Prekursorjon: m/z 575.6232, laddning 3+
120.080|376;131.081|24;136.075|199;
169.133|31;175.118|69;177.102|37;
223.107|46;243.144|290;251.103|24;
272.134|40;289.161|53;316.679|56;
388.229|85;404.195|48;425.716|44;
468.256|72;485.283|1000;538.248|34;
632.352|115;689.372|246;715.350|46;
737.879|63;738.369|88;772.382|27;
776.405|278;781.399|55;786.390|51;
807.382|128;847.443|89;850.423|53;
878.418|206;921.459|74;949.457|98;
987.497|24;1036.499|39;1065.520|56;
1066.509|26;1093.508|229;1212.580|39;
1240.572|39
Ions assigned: 120.080 Imm-F; 175.118 y1; 243.144 b5^2; 316.679 b6^2; 425.716 b8^2; 468.256 b5-NH3; 485.283 b5; 538.248 y10-H2O^2; 632.352 b6; 786.390 y7-H2O; 850.423 b8; 921.459 b9; 1093.508 y10; 1240.572 y11
Leading candidate: LGTGRFM[Oxidation]AASPNVMTR, very likely, 90%
PTMs: oxidation on M7
Molecular formula: C72H121N23O22S2
Calculated mass: 1723.8498 Da
Error: -1.2 ppm
Backbone bonds with an ion: 5 of 15
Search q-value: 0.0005

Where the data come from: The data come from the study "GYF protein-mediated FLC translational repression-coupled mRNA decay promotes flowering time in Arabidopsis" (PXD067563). The sample material stems from Arabidopsis thaliana. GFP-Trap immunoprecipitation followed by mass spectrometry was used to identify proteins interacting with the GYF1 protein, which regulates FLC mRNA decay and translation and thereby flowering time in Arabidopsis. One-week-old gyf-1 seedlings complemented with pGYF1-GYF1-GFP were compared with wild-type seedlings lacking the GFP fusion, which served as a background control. Conditions of this sample: material: seedlings; time: 1 week old; genotype: gyf-1 complemented with pGYF1-GYF1-GFP; treatment: GFP-Trap pull-down; extract: GFP-Trap immunoprecipitate, on-bead digest. The enzyme used for digestion was trypsin. Which instrument and fragmentation? Orbitrap Eclipse and HCD.